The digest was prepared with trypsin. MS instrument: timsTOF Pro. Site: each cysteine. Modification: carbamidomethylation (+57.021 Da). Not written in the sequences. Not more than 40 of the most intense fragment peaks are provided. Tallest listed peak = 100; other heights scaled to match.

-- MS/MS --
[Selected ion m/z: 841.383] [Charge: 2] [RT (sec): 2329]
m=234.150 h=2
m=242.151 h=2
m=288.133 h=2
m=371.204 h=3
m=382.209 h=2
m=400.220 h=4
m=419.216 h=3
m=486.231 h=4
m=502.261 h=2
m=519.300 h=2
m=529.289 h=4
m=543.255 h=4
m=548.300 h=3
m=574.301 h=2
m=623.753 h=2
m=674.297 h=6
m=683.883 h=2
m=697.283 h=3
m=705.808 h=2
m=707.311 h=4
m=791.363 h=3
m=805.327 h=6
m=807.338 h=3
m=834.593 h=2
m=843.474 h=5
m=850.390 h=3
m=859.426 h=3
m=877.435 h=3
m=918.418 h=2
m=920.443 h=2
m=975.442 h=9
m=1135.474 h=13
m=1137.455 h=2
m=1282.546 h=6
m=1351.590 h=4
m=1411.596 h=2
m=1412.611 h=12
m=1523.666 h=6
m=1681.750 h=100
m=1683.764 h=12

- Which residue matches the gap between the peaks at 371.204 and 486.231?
  The residue mass of aspartate (D) is 115.027, which matches the gap of 115.027.

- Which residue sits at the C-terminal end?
  Lysine, i.e. K.

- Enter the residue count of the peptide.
  It has 15 residues.

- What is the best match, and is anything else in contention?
  TGLQFCGLMMGDHSK 0.99

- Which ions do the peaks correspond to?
  371.204 y3
486.231 y4
543.255 y5
674.297 y6
805.327 y7
918.418 y8
975.442 y9
1135.474 y10
1282.546 y11
705.808 y12++
1523.666 y13
400.220 b4
707.311 b6
877.435 b8
697.283 y12-NH3++
382.209 b4-H2O
859.426 b8-H2O
1681.750 p

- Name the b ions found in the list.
  b4, b6 and b8.